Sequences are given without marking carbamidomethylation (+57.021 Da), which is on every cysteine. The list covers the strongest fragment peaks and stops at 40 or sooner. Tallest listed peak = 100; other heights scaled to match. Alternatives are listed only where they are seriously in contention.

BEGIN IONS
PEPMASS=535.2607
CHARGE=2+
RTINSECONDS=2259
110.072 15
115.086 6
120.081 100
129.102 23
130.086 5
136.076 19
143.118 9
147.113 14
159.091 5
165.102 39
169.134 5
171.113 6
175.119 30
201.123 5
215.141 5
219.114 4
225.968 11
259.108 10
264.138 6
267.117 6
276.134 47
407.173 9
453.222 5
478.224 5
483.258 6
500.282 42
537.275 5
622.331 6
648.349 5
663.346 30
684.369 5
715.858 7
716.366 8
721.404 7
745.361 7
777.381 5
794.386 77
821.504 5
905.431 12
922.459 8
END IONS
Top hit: FQMYPLDR
Match confidence: very high, 99%
Modified residues: none | Elemental formula: C49H72N12O13S | Error: +0.6 ppm | Intensity explained: 59% | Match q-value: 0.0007 | Observed mass: 1068.507 Da
Peak annotations:
ion	m/z
y1	175.119
y4	500.282
y5	663.346
y6	794.386
b2	276.134
b3	407.173
y4-NH3	483.258
b2-NH3	259.108
imm. F	120.081
imm. Y	136.076

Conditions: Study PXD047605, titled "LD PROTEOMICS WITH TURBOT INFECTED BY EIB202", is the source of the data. Biological source: Scophthalmus maximus. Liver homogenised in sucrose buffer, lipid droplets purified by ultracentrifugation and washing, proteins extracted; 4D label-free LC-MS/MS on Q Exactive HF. Digestion enzyme: trypsin. Measured on Q Exactive HF (HCD).